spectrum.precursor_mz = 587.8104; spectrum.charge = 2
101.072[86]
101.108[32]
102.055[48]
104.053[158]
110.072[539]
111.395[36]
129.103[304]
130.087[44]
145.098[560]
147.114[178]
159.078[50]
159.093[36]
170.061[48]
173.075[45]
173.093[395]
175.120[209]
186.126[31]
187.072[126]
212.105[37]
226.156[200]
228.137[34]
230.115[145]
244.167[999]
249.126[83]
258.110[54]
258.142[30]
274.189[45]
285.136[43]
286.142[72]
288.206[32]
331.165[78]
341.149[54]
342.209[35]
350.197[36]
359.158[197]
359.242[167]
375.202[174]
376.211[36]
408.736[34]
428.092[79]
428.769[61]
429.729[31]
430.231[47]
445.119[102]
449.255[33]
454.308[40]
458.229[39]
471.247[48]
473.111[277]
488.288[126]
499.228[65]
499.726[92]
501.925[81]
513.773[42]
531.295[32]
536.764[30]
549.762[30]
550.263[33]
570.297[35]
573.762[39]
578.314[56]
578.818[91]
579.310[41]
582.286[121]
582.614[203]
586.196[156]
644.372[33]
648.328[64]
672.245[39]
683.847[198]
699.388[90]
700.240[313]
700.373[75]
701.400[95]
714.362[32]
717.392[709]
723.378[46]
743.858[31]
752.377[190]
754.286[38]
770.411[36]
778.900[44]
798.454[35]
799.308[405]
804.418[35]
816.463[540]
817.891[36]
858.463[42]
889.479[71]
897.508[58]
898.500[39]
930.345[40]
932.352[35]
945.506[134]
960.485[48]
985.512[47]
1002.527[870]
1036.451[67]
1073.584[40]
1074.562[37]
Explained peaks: 175.120 -> y1 +R, 375.202 -> y3 +AE, 488.288 -> y4 +L, 717.392 -> y6 +QT, 816.463 -> y7 +V, 408.736 -> y7^2, 945.506 -> y8 +E, 1002.527 -> y9 +G, 173.093 -> b2 +TA, 230.115 -> b3 +G, 359.158 -> b4 +E, 458.229 -> b5 +V, 699.388 -> y6-H2O, 700.373 -> y6-NH3, 350.197 -> y6-H2O^2, 798.454 -> y7-H2O, 212.105 -> b3-H2O, 341.149 -> b4-H2O, 145.098 -> a2, 331.165 -> a4, 430.231 -> a5, 258.110 -> int AGE, 286.142 -> int GEV, 101.072 -> immonium Q, 102.055 -> immonium E
Top candidate: TAGEVQTLAER, high
Precursor error: +6.2 ppm
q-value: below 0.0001
From protein: Acetolactate synthase (DEACI_2360, A0A8S0VX83)
Position in protein: 218-228
Protein's organism: Acididesulfobacillus acetoxydans
Neutral mass: 1173.606 Da
Stretches of unproven order: T1-A2, Q6-T7, A9-E10

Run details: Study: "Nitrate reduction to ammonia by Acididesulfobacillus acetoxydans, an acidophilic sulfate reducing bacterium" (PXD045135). The sample derives from Acididesulfobacillus acetoxydans. Recorded for this sample: strain: DSM 29876; material: cells; medium: anoxic basal medium with glycerol and yeast extract; time: mid-exponential phase; treatment: nitrate as electron acceptor (20 mM nitrate). Proteins were cut into peptides with trypsin. Spectra were acquired by HCD fragmentation; the instrument was Orbitrap Exploris 480.